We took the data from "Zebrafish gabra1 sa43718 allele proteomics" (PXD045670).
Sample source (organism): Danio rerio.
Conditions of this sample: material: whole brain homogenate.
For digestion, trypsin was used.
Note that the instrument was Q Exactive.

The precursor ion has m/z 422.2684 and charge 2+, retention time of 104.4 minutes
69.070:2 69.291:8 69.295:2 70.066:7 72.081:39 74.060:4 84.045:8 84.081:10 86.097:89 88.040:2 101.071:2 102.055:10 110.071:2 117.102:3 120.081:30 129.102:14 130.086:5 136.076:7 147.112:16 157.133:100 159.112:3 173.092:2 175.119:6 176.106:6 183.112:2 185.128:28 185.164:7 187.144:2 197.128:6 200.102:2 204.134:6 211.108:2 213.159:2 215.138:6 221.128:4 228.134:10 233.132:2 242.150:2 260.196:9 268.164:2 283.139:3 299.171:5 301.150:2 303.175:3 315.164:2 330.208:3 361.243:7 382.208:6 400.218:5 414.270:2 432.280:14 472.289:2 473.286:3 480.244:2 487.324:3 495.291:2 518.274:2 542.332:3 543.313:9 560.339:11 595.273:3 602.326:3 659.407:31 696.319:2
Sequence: AIVQATLK
Est. probability: 99%
Other contenders: none in contention
Elemental formula: C38H70N10O11; Error: -0.4 ppm; Measured neutral mass: 842.522 Da
Identified fragments: 157.133 -> a2, 86.097 -> imm L/I, 72.081 -> imm V, 659.407 -> y6, 185.128 -> b2, 147.112 -> y1, 129.102 -> y1-H2O, 432.280 -> y4, 560.339 -> y5, 228.134 -> int VQ, 84.081 -> imm K-NH3, 260.196 -> y2, 543.313 -> y5-NH3, 84.045 -> imm Q-NH3, 361.243 -> y3, 185.164 -> int IV-CO, 215.138 -> int TL, 197.128 -> int TL-H2O, 130.086 -> y1-NH3, 299.171 -> int VQA, 400.218 -> int VQAT, 74.060 -> imm T, 542.332 -> y5-H2O, 330.208 -> y6 2+, 283.139 -> int QAT-H2O, 173.092 -> int AT, 101.071 -> imm Q, 200.102 -> int QA, 301.150 -> int QAT, 414.270 -> y4-H2O, 187.144 -> int TL-CO, 213.159 -> int IV